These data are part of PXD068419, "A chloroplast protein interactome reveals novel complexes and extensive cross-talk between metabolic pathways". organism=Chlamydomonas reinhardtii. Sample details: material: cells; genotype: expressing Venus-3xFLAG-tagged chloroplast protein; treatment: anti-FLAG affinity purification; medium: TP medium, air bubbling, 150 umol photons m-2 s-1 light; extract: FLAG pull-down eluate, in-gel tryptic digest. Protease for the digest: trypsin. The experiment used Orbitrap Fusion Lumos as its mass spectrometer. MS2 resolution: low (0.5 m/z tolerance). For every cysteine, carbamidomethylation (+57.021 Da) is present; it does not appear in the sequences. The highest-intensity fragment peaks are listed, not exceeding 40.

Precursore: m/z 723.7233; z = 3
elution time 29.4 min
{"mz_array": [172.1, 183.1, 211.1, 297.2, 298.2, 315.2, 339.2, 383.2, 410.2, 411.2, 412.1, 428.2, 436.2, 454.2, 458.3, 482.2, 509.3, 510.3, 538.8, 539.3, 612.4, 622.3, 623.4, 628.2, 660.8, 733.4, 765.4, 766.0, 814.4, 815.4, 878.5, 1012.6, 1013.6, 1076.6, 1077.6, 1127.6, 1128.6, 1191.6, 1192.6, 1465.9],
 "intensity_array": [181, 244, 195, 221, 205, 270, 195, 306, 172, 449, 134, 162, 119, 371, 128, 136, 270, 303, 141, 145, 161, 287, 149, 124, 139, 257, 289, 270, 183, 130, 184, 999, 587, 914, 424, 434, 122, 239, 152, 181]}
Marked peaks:
- 458.3: y4
- 878.5: y8
- 1076.6: y10
- 1191.6: y11
- 660.8: y12^2
- 765.4: y14^2
- 315.2: b3
- 428.2: b4
- 183.1: b2-NH3
- 297.2: b3-H2O
- 410.2: b4-H2O
- 411.2: b4-NH3
- 509.3: b5-H2O
- 510.3: b5-NH3
- 622.3: b6-H2O
- 172.1: a2
- 612.4: a6
- 412.1: b4-NH3+i
- 1077.6: y10+i
- 1192.6: y11+i
Ranking:
1) QADIVLPLKDPTSDM(+15.99)AVIAR - fairly confident, 90%
Elemental formula: C94H161N25O31S
Backbone bonds with an ion: 8 of 19
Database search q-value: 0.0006
Residues the ladder does not order: Q1-D3, V5-L6, P7-L8, P11-T12, S13-A16, V17-R20